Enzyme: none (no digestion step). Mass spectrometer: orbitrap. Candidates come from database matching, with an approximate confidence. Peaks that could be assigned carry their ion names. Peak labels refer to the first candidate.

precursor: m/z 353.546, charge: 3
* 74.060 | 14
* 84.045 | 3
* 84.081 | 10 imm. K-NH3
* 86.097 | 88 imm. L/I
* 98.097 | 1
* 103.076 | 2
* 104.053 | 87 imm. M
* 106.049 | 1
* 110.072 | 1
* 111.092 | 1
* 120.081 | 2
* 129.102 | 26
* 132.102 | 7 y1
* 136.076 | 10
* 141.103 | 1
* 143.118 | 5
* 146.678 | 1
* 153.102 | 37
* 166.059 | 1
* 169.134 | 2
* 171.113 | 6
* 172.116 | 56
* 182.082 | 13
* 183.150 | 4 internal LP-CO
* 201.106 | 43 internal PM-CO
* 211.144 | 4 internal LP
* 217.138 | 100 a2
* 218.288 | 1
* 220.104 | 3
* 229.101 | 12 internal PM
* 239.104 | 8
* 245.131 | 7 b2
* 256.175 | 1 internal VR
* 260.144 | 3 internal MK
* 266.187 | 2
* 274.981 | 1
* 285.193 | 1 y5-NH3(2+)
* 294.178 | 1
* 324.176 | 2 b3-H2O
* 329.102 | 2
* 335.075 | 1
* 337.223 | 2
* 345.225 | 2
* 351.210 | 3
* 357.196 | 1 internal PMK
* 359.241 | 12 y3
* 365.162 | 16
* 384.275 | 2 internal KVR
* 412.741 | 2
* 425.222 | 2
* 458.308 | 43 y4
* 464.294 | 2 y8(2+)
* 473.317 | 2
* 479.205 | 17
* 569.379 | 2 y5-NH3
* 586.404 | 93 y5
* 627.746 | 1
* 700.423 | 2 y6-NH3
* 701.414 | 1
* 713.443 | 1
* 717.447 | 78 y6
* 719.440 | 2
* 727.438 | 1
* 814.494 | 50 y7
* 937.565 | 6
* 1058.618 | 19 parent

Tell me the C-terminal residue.
Leucine or isoleucine, symbol L/I.

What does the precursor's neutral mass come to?
1057.616 Da. Working: subtract the proton mass 1.00728 from the m/z, then multiply by 3.

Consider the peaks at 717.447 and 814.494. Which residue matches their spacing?
The peaks are 97.047 apart, matching proline (P) with residue mass 97.053.

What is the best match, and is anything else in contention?
MLPMKVRAL (almost certain, 99%)

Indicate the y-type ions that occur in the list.
y1, y3, y4, y5, y6, y7 and y8.

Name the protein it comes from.
Large ribosomal subunit protein uL4m (MRPL4, Q9BYD3), residues 164 to 172.